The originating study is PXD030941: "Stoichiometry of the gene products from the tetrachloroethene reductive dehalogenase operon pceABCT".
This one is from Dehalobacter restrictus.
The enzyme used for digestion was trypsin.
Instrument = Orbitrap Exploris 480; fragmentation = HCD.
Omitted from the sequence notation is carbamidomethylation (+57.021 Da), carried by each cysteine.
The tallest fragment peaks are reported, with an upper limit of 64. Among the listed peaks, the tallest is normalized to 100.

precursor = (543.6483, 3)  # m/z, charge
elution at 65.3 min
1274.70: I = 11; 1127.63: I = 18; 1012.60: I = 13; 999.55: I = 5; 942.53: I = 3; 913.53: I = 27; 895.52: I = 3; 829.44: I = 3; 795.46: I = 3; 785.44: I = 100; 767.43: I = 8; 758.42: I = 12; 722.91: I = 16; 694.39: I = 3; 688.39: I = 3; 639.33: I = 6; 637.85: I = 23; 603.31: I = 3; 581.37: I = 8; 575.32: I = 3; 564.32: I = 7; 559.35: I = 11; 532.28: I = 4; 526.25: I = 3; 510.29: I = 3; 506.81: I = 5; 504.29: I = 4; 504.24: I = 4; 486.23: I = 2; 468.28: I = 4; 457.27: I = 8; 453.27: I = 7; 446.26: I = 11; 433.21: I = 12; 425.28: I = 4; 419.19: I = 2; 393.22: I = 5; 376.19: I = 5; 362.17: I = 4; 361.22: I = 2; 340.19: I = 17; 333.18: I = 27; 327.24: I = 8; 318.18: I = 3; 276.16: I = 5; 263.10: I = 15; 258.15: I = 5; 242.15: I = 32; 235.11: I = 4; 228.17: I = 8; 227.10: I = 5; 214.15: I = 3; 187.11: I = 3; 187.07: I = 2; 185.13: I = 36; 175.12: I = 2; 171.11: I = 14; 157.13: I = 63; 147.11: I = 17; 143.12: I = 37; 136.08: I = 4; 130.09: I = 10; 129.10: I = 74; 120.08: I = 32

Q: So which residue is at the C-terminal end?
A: Lysine (K).

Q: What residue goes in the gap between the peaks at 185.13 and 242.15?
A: Observed 57.02, residue mass 57.02, matched to glycine (G).

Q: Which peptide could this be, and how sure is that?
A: LAGIFDVKPELIGEK
Assignment confidence: firm, 99%
Not ruled out: none in contention

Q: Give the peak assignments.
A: 147.11 [y1], 276.16 [y2], 333.18 [y3], 446.26 [y4], 559.35 [y5], 688.39 [y6], 785.44 [y7], 393.22 [y7++], 913.53 [y8], 457.27 [y8++], 1012.60 [y9], 506.81 [y9++], 1127.63 [y10], 564.32 [y10++], 1274.70 [y11], 637.85 [y11++], 694.39 [y12++], 722.91 [y13++], 758.42 [y14++], 185.13 [b2], 242.15 [b3], 129.10 [y1-H2O], 130.09 [y1-NH3], 258.15 [y2-H2O], 767.43 [y7-H2O], 895.52 [y8-H2O], 157.13 [a2], 214.15 [a3], 143.12 [internal GI-CO], 171.11 [internal GI], 187.07 [internal GE], 227.10 [internal PE], 228.17 [internal VK], 235.11 [internal FD-CO], 263.10 [internal FD], 318.18 [internal GIF], 340.19 [internal PEL], 362.17 [internal FDV], 376.19 [internal IFD], 433.21 [internal GIFD], 453.27 [internal PELI], 468.28 [internal KPEL], 510.29 [internal PELIG], 639.33 [internal PELIGE], 120.08 [immonium F]